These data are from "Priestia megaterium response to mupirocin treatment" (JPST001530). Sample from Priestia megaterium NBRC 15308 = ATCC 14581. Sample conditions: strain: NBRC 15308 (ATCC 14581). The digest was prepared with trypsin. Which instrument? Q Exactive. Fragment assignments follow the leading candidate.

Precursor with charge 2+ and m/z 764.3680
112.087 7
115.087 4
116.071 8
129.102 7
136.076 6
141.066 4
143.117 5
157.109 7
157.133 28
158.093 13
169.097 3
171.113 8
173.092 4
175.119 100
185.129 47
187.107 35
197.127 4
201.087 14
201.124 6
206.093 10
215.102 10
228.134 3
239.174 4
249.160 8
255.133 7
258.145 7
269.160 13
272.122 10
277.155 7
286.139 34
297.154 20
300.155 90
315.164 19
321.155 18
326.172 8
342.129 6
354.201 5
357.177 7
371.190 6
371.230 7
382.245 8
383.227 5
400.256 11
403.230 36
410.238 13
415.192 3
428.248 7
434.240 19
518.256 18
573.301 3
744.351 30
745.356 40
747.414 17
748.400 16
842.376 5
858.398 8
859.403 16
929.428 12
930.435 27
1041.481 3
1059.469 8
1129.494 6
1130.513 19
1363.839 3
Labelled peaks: 175.119 -> y1, 403.230 -> y3, 518.256 -> y4, 744.351 -> y6, 858.398 -> y7, 929.428 -> y8, 185.129 -> b2, 300.155 -> b3, 157.109 -> y1-H2O, 158.093 -> y1-NH3, 157.133 -> a2, 143.117 -> int(VA-CO), 171.113 -> int(VA), 173.092 -> int(AE-CO), 187.107 -> int(DV-CO), 201.087 -> int(AE), 215.102 -> int(DV), 272.122 -> int(AEA), 286.139 -> int(ADV), 342.129 -> int(PED), 357.177 -> int(ADVA), 371.190 -> int(VAEA), 112.087 -> R-NH3 immonium
Sequences that fit:
- LADVAEANPEDIDR 0.99
Modifications: none
Theoretical neutral mass: 1526.7213 Da
Backbone bonds with an ion: 8 of 13
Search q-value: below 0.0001
Organism: Priestia megaterium
Measured neutral mass: 1526.721 Da
Order not fixed by the main ion series: L1-A2, V4-E6, P9-E10, I12-D13